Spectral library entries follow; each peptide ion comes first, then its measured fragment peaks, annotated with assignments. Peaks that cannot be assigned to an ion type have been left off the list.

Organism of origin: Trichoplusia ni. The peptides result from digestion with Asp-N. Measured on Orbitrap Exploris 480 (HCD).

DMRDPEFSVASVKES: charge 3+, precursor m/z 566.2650
120.081 100 "immonium F"
159.077 6 "internal AS"
159.113 14 "internal SV-CO"
187.107 6 "internal SV"
219.080 7 "a2"
227.104 7 "internal PE"
228.171 11 "internal VK"
363.188 22 "y3"
403.176 8 "b3"
444.244 7 "y4-H2O"
462.258 9 "y4"
480.696 12 "b8-H2O^2+"
518.204 20 "b4"
549.288 20 "y5"
615.255 10 "b5"
620.325 37 "y6"
716.302 10 "a6"
744.297 57 "b6"
891.371 18 "b7"
960.391 38 "b8-H2O"
978.395 26 "b8"
Match confidence: 0.99